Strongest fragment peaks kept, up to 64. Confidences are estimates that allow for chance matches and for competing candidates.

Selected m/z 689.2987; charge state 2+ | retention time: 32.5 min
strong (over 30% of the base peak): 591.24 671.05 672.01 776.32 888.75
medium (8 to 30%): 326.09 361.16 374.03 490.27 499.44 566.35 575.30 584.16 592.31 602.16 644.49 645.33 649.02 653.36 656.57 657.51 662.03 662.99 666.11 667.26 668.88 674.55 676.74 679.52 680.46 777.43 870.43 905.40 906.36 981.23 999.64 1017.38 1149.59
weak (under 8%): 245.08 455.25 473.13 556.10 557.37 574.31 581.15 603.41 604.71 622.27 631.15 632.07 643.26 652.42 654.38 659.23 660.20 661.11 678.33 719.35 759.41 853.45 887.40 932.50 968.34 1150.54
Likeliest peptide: EVDEEGQTEWR (99%)
PTMs: none
Formula: C57H84N16O24
Intensity explained: 39%
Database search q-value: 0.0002
Protein's organism: Haloferax volcanii
Precursor neutral mass: 1376.583 Da
Assignments: 776.32 y6, 591.24 y4, 905.40 y7, 361.16 y2, 680.46 p-18^2, 490.27 y3, 584.16 b5-18, 1149.59 y9, 777.43 y6 M+1, 602.16 b5, 575.30 y9^2, 906.36 y7 M+1, 1017.38 b9, 326.09 b3-18, 592.31 y4 M+1, 566.35 y9-18^2, 719.35 y5, 1150.54 y9 M+1, 473.13 b4, 659.23 b6, 631.15 a6, 887.40 y7-18, 455.25 b4-18

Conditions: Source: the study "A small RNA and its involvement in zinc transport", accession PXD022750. The sample originates from Haloferax volcanii. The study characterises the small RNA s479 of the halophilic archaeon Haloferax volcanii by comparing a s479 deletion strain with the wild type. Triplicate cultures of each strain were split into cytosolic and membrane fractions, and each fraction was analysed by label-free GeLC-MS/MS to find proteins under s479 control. Cells lysed by sonication; cytosolic and membrane fractions separated by ultracentrifugation; 20 µg protein by 1D SDS-PAGE, 10 gel slices, in-gel trypsin digestion; C18 nano-LC (EASY-nLC II), 86 min gradient, LTQ Orbitrap Velos Pro, label-free. Conditions of this sample: strain: H66; genotype: wild type; material: cells; extract: cytosolic fraction; medium: Hv-Ca medium with uracil; time: exponential phase (OD650 0.6-0.74). Enzymatic digestion was performed using trypsin. Instrument: LTQ Orbitrap Velos, CID. Low-resolution MS/MS; allow 0.5 m/z on fragment masses.